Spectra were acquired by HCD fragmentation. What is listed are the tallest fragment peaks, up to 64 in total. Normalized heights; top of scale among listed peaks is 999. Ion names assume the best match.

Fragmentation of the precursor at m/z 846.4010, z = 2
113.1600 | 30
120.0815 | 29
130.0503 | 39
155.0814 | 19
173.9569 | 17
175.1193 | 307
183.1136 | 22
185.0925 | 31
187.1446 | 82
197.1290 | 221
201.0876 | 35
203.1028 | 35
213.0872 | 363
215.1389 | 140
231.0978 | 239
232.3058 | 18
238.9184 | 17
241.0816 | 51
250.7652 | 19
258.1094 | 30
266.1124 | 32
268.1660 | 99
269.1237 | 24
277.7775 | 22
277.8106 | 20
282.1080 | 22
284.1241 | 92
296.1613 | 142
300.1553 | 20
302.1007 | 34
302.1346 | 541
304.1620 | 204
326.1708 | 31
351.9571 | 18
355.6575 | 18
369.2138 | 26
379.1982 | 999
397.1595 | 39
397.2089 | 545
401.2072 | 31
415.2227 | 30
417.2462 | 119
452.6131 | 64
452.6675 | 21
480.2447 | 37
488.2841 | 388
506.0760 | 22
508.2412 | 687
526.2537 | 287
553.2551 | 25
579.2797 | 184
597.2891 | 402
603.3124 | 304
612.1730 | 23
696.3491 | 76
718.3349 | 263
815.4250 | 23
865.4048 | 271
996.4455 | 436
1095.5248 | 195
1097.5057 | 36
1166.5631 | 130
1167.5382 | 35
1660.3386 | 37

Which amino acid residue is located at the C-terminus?
Residue: arginine (R).

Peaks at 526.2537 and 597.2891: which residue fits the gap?
gap=71.0354; residue=alanine (A); residue mass=71.0371

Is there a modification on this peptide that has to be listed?
Yes (cyclisation to pyroglutamate on the N-terminus).

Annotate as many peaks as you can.
y1 +R 175.1193, y2 +E 304.1620, y3 +I 417.2462, y4 +A 488.2841, y5 +D 603.3124, y6 +D 718.3349, y7 +F 865.4048, y8 +M 996.4455, y9 +V 1095.5248, y10 +A 1166.5631, b3 +(pyro)-QAL 296.1613, b4 +T 397.2089, b5 +E 526.2537, b6 +A 597.2891, b7 +V 696.3491, b4-H2O 379.1982, b5-H2O 508.2412, b6-H2O 579.2797, a2 155.0814, a3 268.1660, a4 369.2138, internal LT-CO 187.1446, internal LT-H2O 197.1290, internal EA 201.0876, internal TE-CO 203.1028, internal TE-H2O 213.0872, internal LT 215.1389, internal TE 231.0978, internal TEA-H2O 284.1241, internal EAV 300.1553, internal DDA 302.1007, internal TEA 302.1346, internal TEAV 401.2072, internal ALTE 415.2227, imm(F) 120.0815

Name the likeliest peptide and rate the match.
* (pyro)-QALTEAVMFDDAIER (high)

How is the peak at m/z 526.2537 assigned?
m/z 526.2537 is assigned as b5, that is, the first 5 residues (QALTE), charge 1+.

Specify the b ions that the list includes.
b3, b4, b5, b6 and b7.

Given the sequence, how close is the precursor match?
A theoretical m/z of 846.4009 puts the error at +0.1 ppm.